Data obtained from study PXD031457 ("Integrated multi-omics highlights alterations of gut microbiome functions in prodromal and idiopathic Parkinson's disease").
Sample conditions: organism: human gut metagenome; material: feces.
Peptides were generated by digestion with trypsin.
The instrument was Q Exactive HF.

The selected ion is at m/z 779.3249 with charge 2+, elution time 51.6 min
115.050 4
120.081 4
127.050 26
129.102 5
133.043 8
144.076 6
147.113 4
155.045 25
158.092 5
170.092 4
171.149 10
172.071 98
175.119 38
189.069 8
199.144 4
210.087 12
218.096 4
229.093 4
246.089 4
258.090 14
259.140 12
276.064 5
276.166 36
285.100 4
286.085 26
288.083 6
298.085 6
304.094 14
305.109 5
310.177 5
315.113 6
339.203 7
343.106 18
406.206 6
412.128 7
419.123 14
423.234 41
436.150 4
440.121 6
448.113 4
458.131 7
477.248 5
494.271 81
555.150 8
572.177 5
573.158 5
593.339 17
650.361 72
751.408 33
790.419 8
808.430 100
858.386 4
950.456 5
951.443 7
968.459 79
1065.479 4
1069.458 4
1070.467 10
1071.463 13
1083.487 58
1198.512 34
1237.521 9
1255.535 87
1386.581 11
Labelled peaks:
* 120.081 = F immonium
* 133.043 = C(cam) immonium
* 144.076 = a2
* 155.045 = b2-NH3
* 158.092 = y1-NH3
* 172.071 = b2
* 175.119 = y1
* 189.069 = MG internal
* 218.096 = NM-CO internal
* 246.089 = NM internal
* 259.140 = y2-NH3
* 276.064 = DC[Carbamidomethyl] internal
* 276.166 = y2
* 285.100 = b3-H2O
* 286.085 = b3-NH3
* 288.083 = GDD internal
* 304.094 = MGD internal
* 343.106 = b4-NH3
* 406.206 = y3-NH3
* 419.123 = MGDD internal
* 423.234 = y3
* 448.113 = GDDC[Carbamidomethyl] internal
* 458.131 = b5-NH3
* 477.248 = y4-NH3
* 494.271 = y4
* 572.177 = b6-H2O
* 573.158 = b6-NH3
* 593.339 = y5
* 650.361 = y6
* 751.408 = y7
* 790.419 = y8-H2O
* 808.430 = y8
* 950.456 = y9-H2O
* 968.459 = y9
* 1065.479 = y10-H2O
* 1083.487 = y10
* 1198.512 = y11
* 1237.521 = y12-H2O
* 1255.535 = y12
* 1386.581 = y13
Rank 1: GNMGDDC[Carbamidomethyl]GTGVAFTR (secure, 99%)
Formula: C61H96N20O24S2 | Mass error: +0.3 ppm | Explained intensity: 85% | Bond coverage: 13 of 14 | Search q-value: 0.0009 | Peptide ends: one end was not made by the enzyme | Order not shown by the fragments: G1-N2